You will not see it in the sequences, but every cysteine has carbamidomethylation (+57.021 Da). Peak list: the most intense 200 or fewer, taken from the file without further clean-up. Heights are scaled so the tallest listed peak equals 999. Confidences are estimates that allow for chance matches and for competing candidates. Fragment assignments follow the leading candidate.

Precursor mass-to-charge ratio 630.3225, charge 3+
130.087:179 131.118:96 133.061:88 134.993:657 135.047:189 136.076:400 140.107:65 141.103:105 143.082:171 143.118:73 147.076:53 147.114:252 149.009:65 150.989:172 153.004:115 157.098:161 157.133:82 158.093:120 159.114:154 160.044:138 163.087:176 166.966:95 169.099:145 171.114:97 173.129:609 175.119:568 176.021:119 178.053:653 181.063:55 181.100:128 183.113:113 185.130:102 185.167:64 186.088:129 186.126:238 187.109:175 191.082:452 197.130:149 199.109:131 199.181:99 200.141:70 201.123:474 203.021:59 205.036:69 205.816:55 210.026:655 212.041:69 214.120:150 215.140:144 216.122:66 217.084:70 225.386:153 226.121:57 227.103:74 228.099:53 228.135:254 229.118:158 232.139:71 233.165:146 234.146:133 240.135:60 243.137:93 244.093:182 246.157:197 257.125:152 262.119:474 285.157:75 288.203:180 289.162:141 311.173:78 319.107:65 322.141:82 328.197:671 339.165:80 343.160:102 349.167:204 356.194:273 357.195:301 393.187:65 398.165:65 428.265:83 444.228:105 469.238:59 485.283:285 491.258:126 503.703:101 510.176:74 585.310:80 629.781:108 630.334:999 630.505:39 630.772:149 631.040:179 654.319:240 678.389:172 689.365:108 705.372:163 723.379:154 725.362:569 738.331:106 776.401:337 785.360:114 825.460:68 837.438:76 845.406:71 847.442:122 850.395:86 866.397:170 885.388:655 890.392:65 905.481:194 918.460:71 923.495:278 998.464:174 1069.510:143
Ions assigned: immonium Y = 136.076, b1+ = 157.098, y1-NH3+ = 158.093, y1+ = 175.119, a2+ = 200.141, b2+ = 228.135, y2+ = 232.139, b3+ = 285.157, y3+ = 289.162, y7+ = 825.460
Match: [Carbamyl]-IAGVSLADYMHSRRGGR
P(correct): 0.40
Other contenders: -
Precursor neutral mass: 1887.946 Da

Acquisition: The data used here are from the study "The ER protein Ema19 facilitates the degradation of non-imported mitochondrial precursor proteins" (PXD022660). The study's record names Chlamydomonas reinhardtii and Saccharomyces cerevisiae. Yeast grown in full glucose medium, glass-bead lysis, GFP-Trap pull-down, on-bead trypsin digest, C18 stage tips; 30 cm C18 column, 90 min gradient, Q Exactive HF, data-dependent top15 HCD. Sample conditions: material: cell lysate; medium: full medium with 2% glucose; extract: GFP-Trap co-immunoprecipitation, on-bead tryptic digest. Digestion was done with trypsin. Acquisition was done on Q Exactive HF. Where isotope peaks gave a fragment's charge, it was converted to its singly charged m/z.